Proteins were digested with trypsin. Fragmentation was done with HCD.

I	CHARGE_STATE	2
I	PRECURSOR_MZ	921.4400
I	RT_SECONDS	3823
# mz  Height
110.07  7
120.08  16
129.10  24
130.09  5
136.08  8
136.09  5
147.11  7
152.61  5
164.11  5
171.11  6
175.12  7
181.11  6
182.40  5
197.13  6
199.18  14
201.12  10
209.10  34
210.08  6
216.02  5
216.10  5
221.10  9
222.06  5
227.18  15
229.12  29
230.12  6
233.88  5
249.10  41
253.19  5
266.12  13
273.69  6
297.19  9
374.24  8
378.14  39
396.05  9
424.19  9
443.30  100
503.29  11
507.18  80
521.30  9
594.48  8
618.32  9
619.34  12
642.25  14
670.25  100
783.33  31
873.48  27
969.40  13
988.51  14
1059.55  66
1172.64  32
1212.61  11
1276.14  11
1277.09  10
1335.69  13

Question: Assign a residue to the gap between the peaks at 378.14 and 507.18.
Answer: It works out to 129.04, which fits glutamate (E) (residue mass 129.04).

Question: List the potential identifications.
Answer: (-17.03)-QHEEYIADMALDPAKK
Match probability: 99%

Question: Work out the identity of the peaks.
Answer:
  443.30 y4
  670.25 b5
  507.18 b4
  1059.55 y10
  249.10 b2
  378.14 b3
  1172.64 y11
  783.33 b6
  229.12 int(LD)
  873.48 y8
  129.10 y1-18
  988.51 y9
  642.25 a5
  1335.69 y12
  969.40 b8
  201.12 int(LD-28)
  221.10 a2
  297.19 int(PAK)
  136.08 imm(Y)
  110.07 imm(H)
  147.11 y1
  130.09 y1-17

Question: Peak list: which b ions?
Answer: b2, b3, b4, b5, b6 and b8.

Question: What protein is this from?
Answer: WD repeat-containing protein 55 (WDR55, Q9H6Y2), residues 166 to 181.